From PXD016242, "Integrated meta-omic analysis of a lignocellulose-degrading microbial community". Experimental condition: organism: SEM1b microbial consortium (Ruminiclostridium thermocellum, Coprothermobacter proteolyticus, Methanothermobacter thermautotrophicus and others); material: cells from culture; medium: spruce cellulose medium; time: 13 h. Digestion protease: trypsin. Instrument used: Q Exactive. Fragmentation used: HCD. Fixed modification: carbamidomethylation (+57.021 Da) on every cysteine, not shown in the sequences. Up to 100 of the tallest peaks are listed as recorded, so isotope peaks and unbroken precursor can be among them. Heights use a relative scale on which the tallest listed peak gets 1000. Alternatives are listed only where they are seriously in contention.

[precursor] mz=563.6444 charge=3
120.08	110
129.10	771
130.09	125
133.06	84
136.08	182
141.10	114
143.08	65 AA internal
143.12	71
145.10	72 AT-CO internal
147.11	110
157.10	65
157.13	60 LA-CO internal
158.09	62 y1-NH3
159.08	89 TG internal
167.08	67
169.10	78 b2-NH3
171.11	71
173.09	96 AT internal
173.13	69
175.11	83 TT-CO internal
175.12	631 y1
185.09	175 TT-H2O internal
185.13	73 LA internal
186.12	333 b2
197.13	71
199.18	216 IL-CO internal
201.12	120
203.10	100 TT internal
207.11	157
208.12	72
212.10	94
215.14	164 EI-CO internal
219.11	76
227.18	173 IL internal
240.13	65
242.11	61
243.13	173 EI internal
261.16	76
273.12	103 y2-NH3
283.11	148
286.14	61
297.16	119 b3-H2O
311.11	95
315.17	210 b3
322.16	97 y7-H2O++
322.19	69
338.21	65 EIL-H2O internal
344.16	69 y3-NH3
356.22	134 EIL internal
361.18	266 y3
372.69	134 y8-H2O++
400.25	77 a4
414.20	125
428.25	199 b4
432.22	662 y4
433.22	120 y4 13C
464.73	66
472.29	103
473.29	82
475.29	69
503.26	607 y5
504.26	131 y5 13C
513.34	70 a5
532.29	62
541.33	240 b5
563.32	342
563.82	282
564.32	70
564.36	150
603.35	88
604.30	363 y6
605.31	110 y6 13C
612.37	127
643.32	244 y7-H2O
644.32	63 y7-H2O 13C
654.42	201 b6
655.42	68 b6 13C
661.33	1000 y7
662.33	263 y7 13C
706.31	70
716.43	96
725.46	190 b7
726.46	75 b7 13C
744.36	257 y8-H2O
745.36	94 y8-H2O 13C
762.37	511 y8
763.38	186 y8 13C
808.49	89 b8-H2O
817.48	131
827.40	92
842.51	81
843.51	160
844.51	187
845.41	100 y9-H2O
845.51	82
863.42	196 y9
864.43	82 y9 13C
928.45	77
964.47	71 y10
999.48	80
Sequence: GKEILLATTTGTAAADR
Certainty: 99%
PTMs: none | Chemical formula: C71H125N21O26 | Monoisotopic mass: 1687.9105 Da | Precursor mass error: +0.5 ppm | Explained intensity: 64% | Measured neutral mass: 1687.911 Da | Order not fixed by the main ion series: G1-K2, A15-D16
Probably co-isolated: M(ox)YTIQTLNK, 2+, precursor 564.29. Ions: y1 = 147.11; y2 = 261.16; b2 = 311.11; y4 = 475.29; y5 = 603.35; y6 = 716.43; y7 = 817.48